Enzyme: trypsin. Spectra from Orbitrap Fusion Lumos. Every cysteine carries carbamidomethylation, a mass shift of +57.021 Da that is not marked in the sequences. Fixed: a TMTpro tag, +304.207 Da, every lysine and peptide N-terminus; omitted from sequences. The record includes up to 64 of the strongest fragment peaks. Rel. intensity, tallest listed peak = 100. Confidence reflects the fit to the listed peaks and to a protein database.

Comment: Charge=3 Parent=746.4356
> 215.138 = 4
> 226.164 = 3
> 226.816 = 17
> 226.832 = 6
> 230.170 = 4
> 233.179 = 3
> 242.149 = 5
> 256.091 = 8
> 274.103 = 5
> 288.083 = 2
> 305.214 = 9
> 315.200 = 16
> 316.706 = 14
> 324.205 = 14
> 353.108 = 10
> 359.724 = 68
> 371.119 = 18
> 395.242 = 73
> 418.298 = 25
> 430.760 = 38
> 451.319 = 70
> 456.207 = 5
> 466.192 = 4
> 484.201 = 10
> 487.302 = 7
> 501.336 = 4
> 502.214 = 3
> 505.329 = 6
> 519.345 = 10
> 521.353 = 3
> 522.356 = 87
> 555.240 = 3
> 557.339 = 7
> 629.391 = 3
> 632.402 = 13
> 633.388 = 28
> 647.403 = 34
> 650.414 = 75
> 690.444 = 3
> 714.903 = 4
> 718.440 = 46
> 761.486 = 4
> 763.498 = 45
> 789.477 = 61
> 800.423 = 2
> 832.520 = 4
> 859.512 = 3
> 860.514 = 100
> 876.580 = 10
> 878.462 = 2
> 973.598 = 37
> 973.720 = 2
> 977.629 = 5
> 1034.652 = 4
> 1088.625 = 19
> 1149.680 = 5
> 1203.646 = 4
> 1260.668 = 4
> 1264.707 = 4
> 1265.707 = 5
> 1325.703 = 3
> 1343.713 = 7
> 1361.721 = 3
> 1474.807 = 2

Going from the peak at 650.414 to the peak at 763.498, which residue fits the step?
A residue mass of 113.084, that of leucine or isoleucine (L/I), matches the observed gap of 113.084.

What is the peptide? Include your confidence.
1. ITQAAAIDN(+0.98)GTLIQAK 99%

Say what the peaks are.
mz,ion
451.319,y1
226.164,y1^2+
522.356,y2
650.414,y3
763.498,y4
876.580,y5
977.629,y6
1034.652,y7
1149.680,y8
1264.707,y9
418.298,b1
519.345,b2
647.403,b3
718.440,b4
789.477,b5
860.514,b6
973.598,b7
1088.625,b8
1203.646,b9
1260.668,b10
1361.721,b11
1474.807,b12
505.329,y2-17
632.402,y3-18
633.388,y3-17
501.336,b2-18
629.391,b3-18
1343.713,b11-18
690.444,a4
761.486,a5
832.520,a6
215.138,int(TL)
242.149,int(IQ)
256.091,int(N(+0.98)GT-18)
274.103,int(N(+0.98)GT)
288.083,int(DN(+0.98)G)
305.214,whole tag
1265.707,y9 isotope

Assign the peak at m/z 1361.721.
The m/z 1361.721 peak is b11, meaning the first 11 residues (ITQAAAIDNGT), charge 1+.